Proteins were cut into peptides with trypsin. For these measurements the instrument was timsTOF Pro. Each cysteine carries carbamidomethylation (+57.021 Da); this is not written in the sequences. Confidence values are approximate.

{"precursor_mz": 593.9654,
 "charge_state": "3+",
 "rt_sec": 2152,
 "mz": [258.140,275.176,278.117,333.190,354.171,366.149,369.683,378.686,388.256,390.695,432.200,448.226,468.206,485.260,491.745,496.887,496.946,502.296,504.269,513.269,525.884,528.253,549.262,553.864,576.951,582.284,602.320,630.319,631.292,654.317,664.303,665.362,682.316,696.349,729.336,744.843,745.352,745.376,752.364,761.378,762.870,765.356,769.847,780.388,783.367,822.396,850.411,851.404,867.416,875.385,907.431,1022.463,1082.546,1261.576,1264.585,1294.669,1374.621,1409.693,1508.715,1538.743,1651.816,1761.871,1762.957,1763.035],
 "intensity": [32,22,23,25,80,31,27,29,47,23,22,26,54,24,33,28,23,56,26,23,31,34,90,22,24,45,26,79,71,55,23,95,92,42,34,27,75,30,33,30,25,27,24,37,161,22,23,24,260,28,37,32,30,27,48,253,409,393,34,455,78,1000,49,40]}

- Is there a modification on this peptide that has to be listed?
  No.

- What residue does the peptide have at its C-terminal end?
  Lysine [K].

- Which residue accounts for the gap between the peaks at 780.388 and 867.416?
  The residue matching the gap of 87.028 is serine (S), residue mass 87.032.

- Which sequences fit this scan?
    QLEDGRTLSDYNIQK	0.99

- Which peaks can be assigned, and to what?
  258.140 y(2)-NH3 | 275.176 y(2) | 333.190 y(5)(2+) | 354.171 b(3)-NH3 | 388.256 y(3) | 390.695 y(6)(2+) | 468.206 b(4)-H2O | 491.745 b(9)-H2O(2+) | 502.296 y(4) | 549.262 b(10)-H2O(2+) | 631.292 b(11)-NH3(2+) | 665.362 y(5) | 682.316 b(6)-NH3 | 696.349 y(12)-H2O(2+) | 744.843 b(13)-NH3(2+) | 780.388 y(6) | 783.367 b(7)-NH3 | 867.416 y(7) | 1261.576 b(11)-NH3 | 1294.669 y(11) | 1374.621 b(12)-H2O | 1409.693 y(12) | 1538.743 y(13) | 1651.816 y(14)

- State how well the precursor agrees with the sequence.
  Referenced to the computed m/z of 593.9672, the error is -3.1 ppm.

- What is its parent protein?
  Ubiquitin-ribosomal protein eL40 fusion protein (UBA52, P63048), residues 49 to 63; number of other genes with the same peptide: 4.

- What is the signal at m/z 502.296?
  m/z: 502.296 | Ion: y(4) | Description: the last 4 residues (NIQK), charge 1+

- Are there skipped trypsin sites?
  1 missed: after R6.